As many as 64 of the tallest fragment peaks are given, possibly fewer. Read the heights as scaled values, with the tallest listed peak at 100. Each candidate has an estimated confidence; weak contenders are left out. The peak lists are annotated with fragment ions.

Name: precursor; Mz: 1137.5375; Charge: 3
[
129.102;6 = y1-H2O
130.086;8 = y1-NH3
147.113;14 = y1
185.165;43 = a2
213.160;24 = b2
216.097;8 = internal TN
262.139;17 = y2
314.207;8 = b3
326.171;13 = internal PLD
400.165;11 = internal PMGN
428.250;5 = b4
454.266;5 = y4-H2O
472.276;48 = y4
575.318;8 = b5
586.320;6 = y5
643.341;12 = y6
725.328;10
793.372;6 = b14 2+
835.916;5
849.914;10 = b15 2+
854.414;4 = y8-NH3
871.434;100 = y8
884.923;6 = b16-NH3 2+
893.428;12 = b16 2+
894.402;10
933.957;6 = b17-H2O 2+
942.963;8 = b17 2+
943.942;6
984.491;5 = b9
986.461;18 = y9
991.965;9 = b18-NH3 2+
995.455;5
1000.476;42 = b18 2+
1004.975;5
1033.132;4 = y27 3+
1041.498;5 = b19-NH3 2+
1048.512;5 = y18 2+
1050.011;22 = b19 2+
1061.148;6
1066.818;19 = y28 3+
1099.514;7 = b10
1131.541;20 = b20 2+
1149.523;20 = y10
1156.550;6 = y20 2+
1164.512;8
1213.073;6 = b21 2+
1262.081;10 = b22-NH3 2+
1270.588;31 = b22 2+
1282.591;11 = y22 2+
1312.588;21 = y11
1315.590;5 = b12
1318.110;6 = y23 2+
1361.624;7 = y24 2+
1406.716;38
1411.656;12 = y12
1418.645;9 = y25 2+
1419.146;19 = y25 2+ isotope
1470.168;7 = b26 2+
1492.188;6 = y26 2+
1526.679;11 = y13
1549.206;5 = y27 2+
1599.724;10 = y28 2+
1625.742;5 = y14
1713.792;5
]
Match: VITNFNSAHDTDRNLSVDVYYDPMGNPLDK (confidence 99%)
Modifications: none; Formula: C148H224N40O51S; Calculated mass: 3409.5885 Da; Intensity explained: 89%; Bonds covered: 24 of 29; From protein: Protein-glutamine gamma-glutamyltransferase E (TGM3, Q08188); Location: 293-322; Organism: Homo sapiens; Neutral mass: 3409.591 Da

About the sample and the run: The material is from Homo sapiens. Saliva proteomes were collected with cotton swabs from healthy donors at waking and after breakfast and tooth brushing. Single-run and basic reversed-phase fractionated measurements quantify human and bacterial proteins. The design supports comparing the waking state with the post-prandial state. Sample conditions: material: saliva; clinical group: healthy; fraction: 7. Proteins were cut into peptides with trypsin. Fragmentation used: HCD.